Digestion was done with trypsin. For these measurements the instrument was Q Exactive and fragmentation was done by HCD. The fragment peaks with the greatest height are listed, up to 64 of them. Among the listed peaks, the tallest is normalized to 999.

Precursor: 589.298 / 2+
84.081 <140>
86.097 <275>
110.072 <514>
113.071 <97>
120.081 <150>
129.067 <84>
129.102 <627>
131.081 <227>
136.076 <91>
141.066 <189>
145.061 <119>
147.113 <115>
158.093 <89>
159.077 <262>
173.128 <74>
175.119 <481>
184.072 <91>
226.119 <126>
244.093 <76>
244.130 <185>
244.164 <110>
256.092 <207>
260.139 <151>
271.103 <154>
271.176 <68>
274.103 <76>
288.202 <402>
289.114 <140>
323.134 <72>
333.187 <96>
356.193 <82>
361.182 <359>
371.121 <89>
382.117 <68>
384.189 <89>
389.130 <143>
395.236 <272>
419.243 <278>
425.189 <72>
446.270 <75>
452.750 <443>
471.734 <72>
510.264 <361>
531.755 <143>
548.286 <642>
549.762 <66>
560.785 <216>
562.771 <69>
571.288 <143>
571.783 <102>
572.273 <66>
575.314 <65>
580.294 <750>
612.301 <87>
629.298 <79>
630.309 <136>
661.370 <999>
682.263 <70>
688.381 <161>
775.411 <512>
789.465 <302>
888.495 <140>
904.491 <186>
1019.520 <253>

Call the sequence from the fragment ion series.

Since the precursor at m/z 589.298 has charge 2+, its neutral mass is 1176.581 Da.

y ions, from the C-terminus, starting at water plus a proton (19.018):
y1 175.119: +156.101 = R
y2 288.202: +113.083 = L/I
y3 419.243: +131.041 = M
y4 548.286: +129.043 = E
y5 661.370: +113.084 = L/I
y6 789.465: +128.095 = K
y7 904.491: +115.026 = D
y8 1019.520: +115.029 = D
Intact peptide (MH+) less the final y ion: 158.07 = a gap, perhaps A + S, or G + T

For the b series, read from the N-terminus and start from a proton (1.007):
b2 159.077: +158.070 = a gap, perhaps A + S, or G + T
b3 274.103: +115.026 = D
b4 389.130: +115.027 = D
b6 630.309: +241.179 = a gap, perhaps K + L/I

These steps get as far as (158.070 Da)DDKLEMLR, leaving the gaps open. L is written for L/I.

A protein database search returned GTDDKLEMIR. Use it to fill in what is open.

158.070: GT, 158.069 by calculation
Peptide mass: 1176.581 Da (calculated).

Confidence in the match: 0.99
Peak assignments:
y5	661.37
prec-H2O 2+	580.29
y4	548.29
y1	175.12
y7 2+	452.75
y2	288.20
y8 2+	510.26
y6	789.47
y3	419.24
immonium L/I	86.10
y6 2+	395.24
b2	159.08
y8	1019.52
a2	131.08
y9 2+	560.79
b3-H2O	256.09
b2-H2O	141.07
y7	904.49
int(DK)	244.13
b4	389.13
immonium K-NH3	84.08
b6	630.31
b4-H2O	371.12
y1-NH3	158.09
b6-H2O	612.30
b3	274.10
y2-NH3	271.18
Probably mixed in: GSGSISSGFHLK [z=2] - b2 145.06, y1 147.11, b4 289.11, y6 688.38, y7 775.41, y8 888.50